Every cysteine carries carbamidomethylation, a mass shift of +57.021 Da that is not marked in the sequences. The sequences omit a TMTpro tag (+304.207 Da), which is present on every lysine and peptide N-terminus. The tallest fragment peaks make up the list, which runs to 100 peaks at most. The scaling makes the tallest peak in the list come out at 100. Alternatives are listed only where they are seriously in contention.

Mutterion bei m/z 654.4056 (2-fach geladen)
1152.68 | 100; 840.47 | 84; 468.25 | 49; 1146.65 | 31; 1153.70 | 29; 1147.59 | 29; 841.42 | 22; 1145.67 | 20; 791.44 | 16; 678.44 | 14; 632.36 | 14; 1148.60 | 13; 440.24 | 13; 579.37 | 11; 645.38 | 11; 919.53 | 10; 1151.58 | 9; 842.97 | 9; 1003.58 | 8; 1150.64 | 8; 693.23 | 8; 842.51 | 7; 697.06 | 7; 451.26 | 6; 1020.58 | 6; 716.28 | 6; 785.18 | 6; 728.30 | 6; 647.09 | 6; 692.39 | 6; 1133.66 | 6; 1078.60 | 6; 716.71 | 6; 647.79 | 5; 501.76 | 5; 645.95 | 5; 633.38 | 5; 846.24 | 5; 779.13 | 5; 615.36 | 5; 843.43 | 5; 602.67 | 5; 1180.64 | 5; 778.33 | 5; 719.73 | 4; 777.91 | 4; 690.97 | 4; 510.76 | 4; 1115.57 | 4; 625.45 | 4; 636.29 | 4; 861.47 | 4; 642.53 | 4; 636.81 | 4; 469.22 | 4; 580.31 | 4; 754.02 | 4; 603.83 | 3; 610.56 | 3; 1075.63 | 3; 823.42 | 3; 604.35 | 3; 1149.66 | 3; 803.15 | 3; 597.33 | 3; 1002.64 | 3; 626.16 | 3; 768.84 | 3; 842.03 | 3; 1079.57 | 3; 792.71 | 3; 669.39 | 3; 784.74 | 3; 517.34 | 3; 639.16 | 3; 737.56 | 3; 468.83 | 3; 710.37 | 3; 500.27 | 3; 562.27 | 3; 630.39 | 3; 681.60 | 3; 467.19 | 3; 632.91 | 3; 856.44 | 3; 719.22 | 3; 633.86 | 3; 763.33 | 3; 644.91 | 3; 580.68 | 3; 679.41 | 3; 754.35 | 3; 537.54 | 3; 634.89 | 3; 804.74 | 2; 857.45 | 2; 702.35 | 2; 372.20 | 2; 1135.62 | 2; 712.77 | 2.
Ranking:
1) YPLIQTLR (confidence 0.99)
Modified residues: only the fixed ones
Molecular formula: C55[13C]7H103N13[15N]2O15
Precursor error: +2.5 ppm
Cleavages seen: 6 of 7
Measured neutral mass: 1306.797 Da
Order taken from the database: P2-L3
Annotation: a1 = 440.24, b1 = 468.25, y4-NH3 = 500.27, y4 = 517.34, y5 = 630.39, parent-H2O^2 = 645.38, b3 = 678.44, b3 iso1 = 679.41, b4 = 791.44, y7 = 840.47, y7 iso1 = 841.42, b5 = 919.53, b6-H2O = 1002.64, b6-NH3 = 1003.58, b6 = 1020.58, b7 = 1133.66

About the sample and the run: The biological source of the sample is Macaca mulatta. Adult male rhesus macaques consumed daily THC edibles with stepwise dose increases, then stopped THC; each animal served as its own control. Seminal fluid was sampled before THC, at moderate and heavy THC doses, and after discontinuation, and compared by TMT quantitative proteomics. The sample: run type: fraction series; material: seminal fluid; mixed conditions: pre-THC, moderate THC, heavy THC and post-discontinuation samples plus pooled reference. Proteins were digested with trypsin. The spectra were recorded on Orbitrap Fusion. Fragment m/z values are accurate only to about 0.5.